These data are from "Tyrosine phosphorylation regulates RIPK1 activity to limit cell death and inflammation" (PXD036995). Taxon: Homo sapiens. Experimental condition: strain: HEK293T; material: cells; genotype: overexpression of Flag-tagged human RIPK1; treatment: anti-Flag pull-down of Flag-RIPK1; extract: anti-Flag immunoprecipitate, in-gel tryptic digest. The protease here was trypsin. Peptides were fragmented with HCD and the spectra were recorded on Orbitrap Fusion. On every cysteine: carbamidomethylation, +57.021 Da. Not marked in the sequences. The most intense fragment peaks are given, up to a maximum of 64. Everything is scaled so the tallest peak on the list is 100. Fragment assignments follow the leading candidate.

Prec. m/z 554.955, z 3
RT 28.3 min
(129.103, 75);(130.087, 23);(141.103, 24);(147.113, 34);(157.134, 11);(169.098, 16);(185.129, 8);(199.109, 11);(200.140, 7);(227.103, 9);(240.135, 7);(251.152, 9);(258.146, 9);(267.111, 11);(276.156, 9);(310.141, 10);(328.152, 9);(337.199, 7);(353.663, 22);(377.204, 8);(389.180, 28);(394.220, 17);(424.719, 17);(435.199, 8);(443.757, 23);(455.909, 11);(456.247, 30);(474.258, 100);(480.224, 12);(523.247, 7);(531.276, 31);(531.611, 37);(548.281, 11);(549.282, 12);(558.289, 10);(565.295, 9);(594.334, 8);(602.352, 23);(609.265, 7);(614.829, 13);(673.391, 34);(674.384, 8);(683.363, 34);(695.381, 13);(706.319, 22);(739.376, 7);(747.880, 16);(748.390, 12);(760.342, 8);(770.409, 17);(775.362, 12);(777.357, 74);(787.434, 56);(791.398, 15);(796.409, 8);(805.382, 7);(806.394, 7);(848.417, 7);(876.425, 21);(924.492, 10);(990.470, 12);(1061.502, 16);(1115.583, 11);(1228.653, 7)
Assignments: y1-H2O (129.103), y1-NH3 (130.087), a2 (141.103), y1 (147.113), b2 (169.098), int. PT (199.109), int. AK (200.140), int. PE (227.103), int. HL (251.152), y2-H2O (258.146), int. EH (267.111), y2 (276.156), int. PTE-H2O (310.141), int. PTE (328.152), y6(2+) (337.199), y3 (377.204), b7(2+) (389.180), y7(2+) (394.220), b4 (435.199), y8(2+) (443.757), y12(3+) (455.909), y4-H2O (456.247), y4 (474.258), int. HLND (480.224), y14(3+) (531.276), y14(3+) M+1 (531.611), b5 (548.281), p-NH3(3+) (549.282), y10(2+) (558.289), y5 (602.352), y11(2+) (614.829), y6 (673.391), y12(2+) (683.363), int. PEHLND (706.319), y13-NH3(2+) (739.376), y13(2+) (747.880), y7-NH3 (770.409), b7 (777.357), y7 (787.434), y14(2+) (796.409), b8 (876.425), b9 (990.470), b10 (1061.502), y10 (1115.583), y11 (1228.653)
Top hit: APEHLNDVNAKPTEK
Confidence: very high
Close rivals: none close
Modifications: none | Matched intensity: 83% | Bond coverage: 13 of 14 | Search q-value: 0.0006 | Protein's organism: Homo sapiens | Observed mass: 1661.843 Da | Termini: one end was not made by the enzyme